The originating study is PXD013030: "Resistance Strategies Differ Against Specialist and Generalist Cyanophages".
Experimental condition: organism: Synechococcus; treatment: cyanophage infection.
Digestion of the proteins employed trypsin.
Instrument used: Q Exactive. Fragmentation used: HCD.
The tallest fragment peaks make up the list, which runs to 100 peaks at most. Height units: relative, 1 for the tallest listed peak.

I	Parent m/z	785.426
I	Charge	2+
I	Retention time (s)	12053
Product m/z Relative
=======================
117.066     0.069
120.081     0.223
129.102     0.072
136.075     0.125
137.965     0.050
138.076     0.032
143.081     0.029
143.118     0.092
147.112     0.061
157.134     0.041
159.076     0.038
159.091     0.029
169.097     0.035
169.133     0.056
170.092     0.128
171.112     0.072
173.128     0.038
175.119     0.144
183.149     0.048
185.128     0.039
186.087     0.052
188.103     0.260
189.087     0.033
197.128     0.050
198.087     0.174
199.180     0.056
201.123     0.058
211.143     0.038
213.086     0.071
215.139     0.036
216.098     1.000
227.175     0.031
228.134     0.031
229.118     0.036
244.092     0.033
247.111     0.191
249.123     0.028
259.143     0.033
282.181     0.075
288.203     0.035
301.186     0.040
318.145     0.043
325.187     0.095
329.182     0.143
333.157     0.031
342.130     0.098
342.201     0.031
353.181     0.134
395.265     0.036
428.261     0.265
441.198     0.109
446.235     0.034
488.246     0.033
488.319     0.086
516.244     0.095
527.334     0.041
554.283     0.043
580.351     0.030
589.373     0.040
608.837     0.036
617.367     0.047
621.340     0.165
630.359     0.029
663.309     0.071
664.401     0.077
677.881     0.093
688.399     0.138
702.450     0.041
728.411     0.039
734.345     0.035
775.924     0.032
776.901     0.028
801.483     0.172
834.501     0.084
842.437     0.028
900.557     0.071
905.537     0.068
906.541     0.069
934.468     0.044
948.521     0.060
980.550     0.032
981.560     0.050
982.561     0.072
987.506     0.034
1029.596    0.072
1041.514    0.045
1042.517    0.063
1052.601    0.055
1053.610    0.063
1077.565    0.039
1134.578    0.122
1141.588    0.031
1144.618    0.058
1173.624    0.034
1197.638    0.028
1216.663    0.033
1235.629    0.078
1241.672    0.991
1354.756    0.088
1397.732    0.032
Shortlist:
- (+57.02)-SALPDEVLAESLIR [favoured]
Measured neutral mass: 1568.837 Da
Peak assignments:
175.119 y1 +R
288.203 y2 +I
488.319 y4 +SL
617.367 y5 +E
688.399 y6 +A
801.483 y7 +L
900.557 y8 +V
1029.596 y9 +E
1144.618 y10 +D
1241.672 y11 +P
621.340 y11++
1354.756 y12 +L
677.881 y12++
216.098 b2 +(+57.02)-SA
329.182 b3 +L
198.087 b2-H2O
117.066 a1
188.103 a2
301.186 a3
157.134 int(AL-CO)
173.128 int(SL-CO)
183.149 int(LP-CO)
185.128 int(AL)
199.180 int(LI-CO)
201.123 int(SL)
211.143 int(LP)
213.086 int(PD)
227.175 int(LI)
229.118 int(EV)
282.181 int(ALP)
342.130 int(PDE)
342.201 int(EVL)
441.198 int(PDEV)
554.283 int(PDEVL)